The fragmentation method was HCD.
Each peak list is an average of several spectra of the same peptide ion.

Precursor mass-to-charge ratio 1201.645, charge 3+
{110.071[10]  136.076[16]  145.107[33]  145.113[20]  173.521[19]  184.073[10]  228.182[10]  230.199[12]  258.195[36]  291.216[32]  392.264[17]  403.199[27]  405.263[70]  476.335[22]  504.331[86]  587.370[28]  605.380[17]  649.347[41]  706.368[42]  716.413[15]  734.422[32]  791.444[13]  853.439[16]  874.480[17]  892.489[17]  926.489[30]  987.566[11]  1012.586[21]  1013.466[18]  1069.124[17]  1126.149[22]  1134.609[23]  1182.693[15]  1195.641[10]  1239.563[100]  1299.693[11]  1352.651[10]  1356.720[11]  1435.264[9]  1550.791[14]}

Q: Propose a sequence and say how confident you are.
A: [+144.1021]-LFVTEGTLEYLLLDK[+144.1021]INIPEC[+57.0215]FGPC[+57.0215]TK[+144.1021] [99%]

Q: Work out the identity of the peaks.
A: {"y1": 291.216, "y2": 392.264, "y4": 649.347, "y5": 706.368, "y6": 853.439, "y7": 1013.466, "y9": 1239.563, "y10": 1352.651, "y13++": 926.489, "y19++": 1299.693, "y22++": 1435.264, "b1": 258.195, "b2": 405.263, "b3": 504.331, "b4": 605.380, "b5": 734.422, "b6": 791.444, "b7": 892.489, "b9": 1134.609, "b15++": 1012.586, "b16++": 1069.124, "b17++": 1126.149, "b18++": 1182.693, "b4-H2O": 587.370, "b5-H2O": 716.413, "b7-H2O": 874.480, "b8-H2O": 987.566, "a1": 230.199, "a3": 476.335, "precursor-H2O+++": 1195.641, "imm(Y)": 136.076, "whole tag": 145.107}

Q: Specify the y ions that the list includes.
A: y1, y2, y4, y5, y6, y7, y9, y10, y13, y19 and y22.

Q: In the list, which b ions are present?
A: b1, b2, b3, b4, b5, b6, b7, b9, b15, b16, b17 and b18.

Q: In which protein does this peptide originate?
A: High molecular weight rhoptry protein 2 (RhopH2, C0H571), residues 1193 to 1219.

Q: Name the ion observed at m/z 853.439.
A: That peak, m/z 853.439, is y6: the last 6 residues (FGPCTK), charge 1+.